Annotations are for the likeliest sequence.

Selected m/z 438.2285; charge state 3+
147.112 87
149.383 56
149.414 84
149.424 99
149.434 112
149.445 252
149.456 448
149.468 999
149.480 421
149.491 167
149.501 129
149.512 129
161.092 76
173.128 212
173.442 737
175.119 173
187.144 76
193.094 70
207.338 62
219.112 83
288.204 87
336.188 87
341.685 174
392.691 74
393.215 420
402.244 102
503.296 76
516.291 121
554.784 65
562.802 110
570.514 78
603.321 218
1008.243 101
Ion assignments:
* 161.092 = a2
* 175.119 = y1
* 288.204 = y2
* 402.244 = y3
* 516.291 = y4
* 562.802 = y9²⁺
* 603.321 = y5
Peptide call: STLRDHSNNIR
Chance of being right: 90%
Competing matches: none
Modifications: none
Calculated monoisotopic mass: 1311.6644 Da
Matched intensity: 14%
Bond coverage: 6 of 10
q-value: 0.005
Species: Clostridioides difficile
Precursor neutral mass: 1311.664 Da
Order not fixed by the main ion series: S1-T2, L3-H6

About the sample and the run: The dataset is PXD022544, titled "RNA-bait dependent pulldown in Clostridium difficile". Sample: Clostridioides difficile 630. The protease used was trypsin. Instrument and fragmentation method: Orbitrap Fusion, HCD.